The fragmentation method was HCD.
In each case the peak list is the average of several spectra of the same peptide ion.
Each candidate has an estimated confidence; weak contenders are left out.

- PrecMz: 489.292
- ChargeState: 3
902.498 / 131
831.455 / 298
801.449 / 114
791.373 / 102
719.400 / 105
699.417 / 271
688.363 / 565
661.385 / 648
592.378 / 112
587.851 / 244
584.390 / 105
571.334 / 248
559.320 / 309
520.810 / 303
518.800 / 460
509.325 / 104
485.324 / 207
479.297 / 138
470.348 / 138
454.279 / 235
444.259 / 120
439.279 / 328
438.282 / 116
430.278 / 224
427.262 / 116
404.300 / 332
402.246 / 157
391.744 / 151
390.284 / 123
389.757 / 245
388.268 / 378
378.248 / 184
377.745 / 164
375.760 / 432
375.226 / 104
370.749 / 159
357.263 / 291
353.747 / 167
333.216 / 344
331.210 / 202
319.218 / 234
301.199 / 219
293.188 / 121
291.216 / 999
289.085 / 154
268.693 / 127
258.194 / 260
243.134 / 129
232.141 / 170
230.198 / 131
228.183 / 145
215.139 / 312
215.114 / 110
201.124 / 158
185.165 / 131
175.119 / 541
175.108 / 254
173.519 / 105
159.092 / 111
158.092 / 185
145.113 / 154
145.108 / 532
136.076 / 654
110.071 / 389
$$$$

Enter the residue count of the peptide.
10 amino acid residues.

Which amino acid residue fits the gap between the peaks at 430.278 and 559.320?
The gap equals 129.042 and corresponds to glutamate (E), which has a residue mass of 129.043.

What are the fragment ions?
175.119 -> y1 +R | 232.141 -> y2 +G | 331.210 -> y3 +V | 430.278 -> y4 +V | 559.320 -> y5 +E | 688.363 -> y6 +E | 801.449 -> y7 +I | 902.498 -> y8 +T | 587.851 -> y9²⁺ +K(itraq4) | 333.216 -> b3²⁺ +(itraq4)-FK(itraq4)T | 389.757 -> b4²⁺ +I | 454.279 -> b5²⁺ +E | 518.800 -> b6²⁺ +E | 158.092 -> y1-NH3 | 215.114 -> y2-NH3 | 145.108 -> whole tag

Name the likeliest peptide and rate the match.
1) (itraq4)-FK(itraq4)TIEEVVGR [secure, 99%]

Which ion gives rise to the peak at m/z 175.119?
m/z 175.119 = y1; the last residue (R), charge 1+.